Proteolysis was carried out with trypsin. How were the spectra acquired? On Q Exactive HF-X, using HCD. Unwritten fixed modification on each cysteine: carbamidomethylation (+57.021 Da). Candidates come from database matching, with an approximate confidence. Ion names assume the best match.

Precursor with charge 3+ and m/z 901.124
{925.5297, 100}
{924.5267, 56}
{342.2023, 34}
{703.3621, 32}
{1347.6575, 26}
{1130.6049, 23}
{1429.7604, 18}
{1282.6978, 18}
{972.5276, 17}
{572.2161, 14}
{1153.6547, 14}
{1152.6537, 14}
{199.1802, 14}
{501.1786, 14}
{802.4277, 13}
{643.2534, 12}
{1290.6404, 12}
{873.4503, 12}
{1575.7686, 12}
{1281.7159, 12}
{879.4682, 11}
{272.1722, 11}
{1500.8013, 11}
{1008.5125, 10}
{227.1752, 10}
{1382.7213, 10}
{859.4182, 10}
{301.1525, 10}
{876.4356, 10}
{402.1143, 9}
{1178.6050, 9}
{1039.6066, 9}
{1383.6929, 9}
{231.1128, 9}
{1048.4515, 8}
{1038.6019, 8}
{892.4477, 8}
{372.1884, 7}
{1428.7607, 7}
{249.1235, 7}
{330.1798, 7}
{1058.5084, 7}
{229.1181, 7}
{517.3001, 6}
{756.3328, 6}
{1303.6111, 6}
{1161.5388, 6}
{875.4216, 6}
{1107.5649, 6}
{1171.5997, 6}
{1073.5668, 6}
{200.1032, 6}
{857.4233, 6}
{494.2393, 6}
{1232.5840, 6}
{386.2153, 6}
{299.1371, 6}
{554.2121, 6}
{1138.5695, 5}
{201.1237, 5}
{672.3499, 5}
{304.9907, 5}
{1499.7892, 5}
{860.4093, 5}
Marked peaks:
m/z 879.4682: y8
m/z 1008.5125: y9
m/z 1107.5649: y10
m/z 1178.6050: y11
m/z 1382.7213: y13
m/z 249.1235: b2
m/z 231.1128: b2-H2O
m/z 330.1798: b3-H2O
Interpretation: FTVETNGAAVDTLGFAVEGPHQAEIK
Estimated confidence: uncertain
Next best: none found
Precursor neutral mass: 2700.350 Da